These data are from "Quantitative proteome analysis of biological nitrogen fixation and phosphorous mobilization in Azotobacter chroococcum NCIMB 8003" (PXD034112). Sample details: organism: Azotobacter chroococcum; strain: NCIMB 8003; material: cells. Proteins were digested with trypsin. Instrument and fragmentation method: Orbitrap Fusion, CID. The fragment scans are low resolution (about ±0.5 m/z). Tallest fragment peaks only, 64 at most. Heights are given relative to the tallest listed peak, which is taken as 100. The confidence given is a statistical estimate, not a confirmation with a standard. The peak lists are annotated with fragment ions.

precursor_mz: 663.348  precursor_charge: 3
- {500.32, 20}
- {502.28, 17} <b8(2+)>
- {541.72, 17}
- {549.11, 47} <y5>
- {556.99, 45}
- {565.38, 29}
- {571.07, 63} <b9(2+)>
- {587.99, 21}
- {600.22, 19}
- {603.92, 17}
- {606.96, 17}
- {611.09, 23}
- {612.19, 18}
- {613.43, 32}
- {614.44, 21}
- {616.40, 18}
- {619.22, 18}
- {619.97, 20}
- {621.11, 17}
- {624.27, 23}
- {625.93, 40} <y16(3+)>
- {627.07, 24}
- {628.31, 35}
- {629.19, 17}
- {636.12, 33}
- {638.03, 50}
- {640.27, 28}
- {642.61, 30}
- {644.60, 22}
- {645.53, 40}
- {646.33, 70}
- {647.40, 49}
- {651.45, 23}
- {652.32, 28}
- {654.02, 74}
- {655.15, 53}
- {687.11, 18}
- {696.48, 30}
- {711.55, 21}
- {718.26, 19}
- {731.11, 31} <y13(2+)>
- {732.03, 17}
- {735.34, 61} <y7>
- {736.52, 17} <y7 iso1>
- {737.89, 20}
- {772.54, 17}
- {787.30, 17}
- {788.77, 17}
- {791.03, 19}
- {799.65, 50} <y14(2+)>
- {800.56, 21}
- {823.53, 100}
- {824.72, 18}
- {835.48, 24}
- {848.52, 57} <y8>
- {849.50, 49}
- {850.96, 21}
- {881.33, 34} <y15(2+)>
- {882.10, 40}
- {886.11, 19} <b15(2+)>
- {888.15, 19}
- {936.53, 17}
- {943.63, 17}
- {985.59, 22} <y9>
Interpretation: INYHAFEQHLDALFAAK [firm, 99%]
Modifications: none; Molecular formula: C93H134N24O25; Calculated monoisotopic mass: 1986.9952 Da; Share of listed intensity explained: 24%; Bond coverage: 9 of 16; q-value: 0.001; Order not shown by the fragments: A5-Q8, D11-A12, L13-A15, A16-K17